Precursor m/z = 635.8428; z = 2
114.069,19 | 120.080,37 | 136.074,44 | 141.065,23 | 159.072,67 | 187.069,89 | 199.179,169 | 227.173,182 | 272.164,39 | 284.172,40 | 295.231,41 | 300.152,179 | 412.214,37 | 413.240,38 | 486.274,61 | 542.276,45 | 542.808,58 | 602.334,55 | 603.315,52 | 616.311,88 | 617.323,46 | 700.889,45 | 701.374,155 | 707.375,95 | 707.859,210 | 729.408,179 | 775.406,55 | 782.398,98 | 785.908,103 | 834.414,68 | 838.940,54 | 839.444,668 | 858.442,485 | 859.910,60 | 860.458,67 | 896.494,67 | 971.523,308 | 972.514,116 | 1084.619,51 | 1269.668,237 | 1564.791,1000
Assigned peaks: 284.172 y2 | 616.311 y5 | 729.408 y6 | 858.442 y7 | 971.523 y8 | 486.274 y8++ | 1084.619 y9 | 542.808 y9++ | 187.069 b2 | 300.152 b3 | 413.240 b4 | 542.276 b5 | 272.164 a3 | 120.080 immonium F
Sequences that fit:
  DALLELNAFHK (99%)
Modified residues: none
Error: -0.5 ppm
Backbone bonds with an ion: 6 of 10
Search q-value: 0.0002
Source protein: LD20590p (vers, Q9VTT2)
Measured neutral mass: 1269.671 Da

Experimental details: organism=Drosophila melanogaster. Affinity purification coupled to mass spectrometry was used to identify proteins associated with four Polycomb Response Element DNA-binding factors (Combgap, Psq, Zeste and Adf1) in Drosophila. Nuclear extracts from S2 cells were immunoprecipitated with polyclonal antibodies against each factor or with non-immune rabbit IgG as a control, each in triplicate. Sample conditions: strain: S2 cells; material: nuclear extract; extract: immunoprecipitation eluate. The proteins underwent trypsin digestion. Which instrument? Orbitrap Fusion Lumos.